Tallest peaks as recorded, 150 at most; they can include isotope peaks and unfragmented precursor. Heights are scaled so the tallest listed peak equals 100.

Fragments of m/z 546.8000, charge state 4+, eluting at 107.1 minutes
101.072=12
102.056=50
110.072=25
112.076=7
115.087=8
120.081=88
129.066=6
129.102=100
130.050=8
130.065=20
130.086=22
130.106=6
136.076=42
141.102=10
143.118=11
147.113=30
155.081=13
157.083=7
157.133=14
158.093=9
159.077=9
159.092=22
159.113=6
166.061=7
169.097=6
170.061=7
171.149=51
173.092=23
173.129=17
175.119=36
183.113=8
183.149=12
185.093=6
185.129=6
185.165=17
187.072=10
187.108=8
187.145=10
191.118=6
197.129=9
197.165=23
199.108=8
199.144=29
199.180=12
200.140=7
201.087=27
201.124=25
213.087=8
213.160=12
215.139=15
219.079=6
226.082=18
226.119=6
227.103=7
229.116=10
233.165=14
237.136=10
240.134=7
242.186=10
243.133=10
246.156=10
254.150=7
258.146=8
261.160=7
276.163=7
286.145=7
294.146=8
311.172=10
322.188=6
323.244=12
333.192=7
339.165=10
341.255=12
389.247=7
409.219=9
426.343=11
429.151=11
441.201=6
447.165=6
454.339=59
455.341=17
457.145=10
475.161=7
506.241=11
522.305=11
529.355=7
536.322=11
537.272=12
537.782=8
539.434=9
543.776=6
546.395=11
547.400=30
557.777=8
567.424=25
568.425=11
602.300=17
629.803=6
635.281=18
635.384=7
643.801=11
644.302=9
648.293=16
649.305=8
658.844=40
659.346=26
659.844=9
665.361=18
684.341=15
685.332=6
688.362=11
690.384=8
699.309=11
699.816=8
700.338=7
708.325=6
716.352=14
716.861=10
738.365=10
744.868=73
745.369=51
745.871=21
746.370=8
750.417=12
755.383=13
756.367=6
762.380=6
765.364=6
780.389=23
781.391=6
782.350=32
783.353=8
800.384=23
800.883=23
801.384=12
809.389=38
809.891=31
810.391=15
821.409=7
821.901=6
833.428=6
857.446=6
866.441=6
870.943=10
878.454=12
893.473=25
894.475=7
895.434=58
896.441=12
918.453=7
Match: KLVIIEGDLERTEERAELA (prob. 0.99)
Calculated monoisotopic mass: 2183.1798 Da; Error: -4.1 ppm; Backbone bonds with an ion: 11 of 18; Protein: Tropomyosin alpha-3 chain (TPM3, P06753); Species: Homo sapiens; Stretches of unproven order: K1-L2, T12-E13, E14-A19
Peak annotations: [(102.06, "Imm-E"), (185.13, "y2-H2O+"), (242.19, "b2+"), (323.24, "b3-H2O+"), (341.26, "b3+"), (426.34, "a4+"), (454.34, "b4+"), (455.34, "b4+ iso1"), (537.78, "y9++"), (567.42, "b5+"), (568.43, "b5+ iso1"), (602.30, "y10++"), (658.84, "y11++"), (659.35, "y11++ iso1"), (659.84, "y11++ iso2"), (688.36, "y6+"), (716.35, "y12++"), (744.87, "y13++"), (745.37, "y13++ iso1"), (745.87, "y13++ iso2"), (746.37, "y13++ iso3"), (800.38, "y7-NH3+"), (801.38, "y7-NH3+ iso1"), (809.39, "y14++"), (809.89, "y14++ iso1"), (810.39, "y14++ iso2"), (918.45, "y8+")]

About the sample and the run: Organism(s): Homo sapiens. Recorded for this sample: material: peripheral blood mononuclear cells; treatment: inflammatory stimulation plus dexamethasone; extract: cytoplasmic proteins. Fragmented using HCD.